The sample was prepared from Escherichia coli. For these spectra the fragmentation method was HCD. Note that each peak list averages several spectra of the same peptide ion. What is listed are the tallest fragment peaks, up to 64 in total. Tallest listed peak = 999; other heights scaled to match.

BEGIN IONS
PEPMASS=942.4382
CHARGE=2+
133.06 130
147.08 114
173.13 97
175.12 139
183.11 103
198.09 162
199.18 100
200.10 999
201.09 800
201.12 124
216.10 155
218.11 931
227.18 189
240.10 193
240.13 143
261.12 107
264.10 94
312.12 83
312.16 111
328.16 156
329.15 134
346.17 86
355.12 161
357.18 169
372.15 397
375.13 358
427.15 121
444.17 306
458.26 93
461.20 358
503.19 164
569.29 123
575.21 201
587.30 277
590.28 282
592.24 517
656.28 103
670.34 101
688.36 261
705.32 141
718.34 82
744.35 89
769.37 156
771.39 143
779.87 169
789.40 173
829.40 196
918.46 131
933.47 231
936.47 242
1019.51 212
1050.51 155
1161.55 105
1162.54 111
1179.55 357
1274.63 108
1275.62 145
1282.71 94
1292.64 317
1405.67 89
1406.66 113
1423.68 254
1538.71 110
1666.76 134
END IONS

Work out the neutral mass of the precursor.
1882.862 Da, calculated as (m/z − 1.00728) × 2.

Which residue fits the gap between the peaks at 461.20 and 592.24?
Gap 131.04: methionine (M), residue mass 131.04.

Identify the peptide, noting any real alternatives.
VTEKETTFNELMN[Deamidated]QQA - near certain

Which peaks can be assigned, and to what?
  173.13 a2
  183.11 b2-H2O
  200.10 y2-H2O
  201.09 y2-NH3
  201.12 b2
  218.11 y2
  312.16 b3-H2O
  328.16 y3-H2O
  329.15 y3-NH3
  346.17 y3
  357.18 NEL internal
  372.15 N[Deamidated]QQ internal
  375.13 MN[Deamidated]Q internal
  444.17 y4-NH3
  458.26 b4
  461.20 y4
  503.19 MN[Deamidated]QQ internal
  569.29 b5-H2O
  575.21 y5-NH3
  587.30 b5
  590.28 b10++
  592.24 y5
  670.34 b6-H2O
  688.36 b6
  705.32 y6
  771.39 b7-H2O
  789.40 b7
  918.46 b8-H2O
  936.47 b8
  1050.51 b9
  1161.55 b10-H2O
  1162.54 b10-NH3
  1179.55 b10
  1274.63 b11-H2O
  1275.62 b11-NH3
  1292.64 b11
  1405.67 b12-H2O
  1406.66 b12-NH3
  1423.68 b12
  1538.71 b13
  1666.76 b14

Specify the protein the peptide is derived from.
Trigger factor (tig, P0A850), residues 417 to 432.

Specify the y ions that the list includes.
y2, y3, y4, y5 and y6.

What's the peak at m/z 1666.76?
m/z 1666.76 is b14: the first 14 residues (VTEKETTFNELMNQ), charge 1+.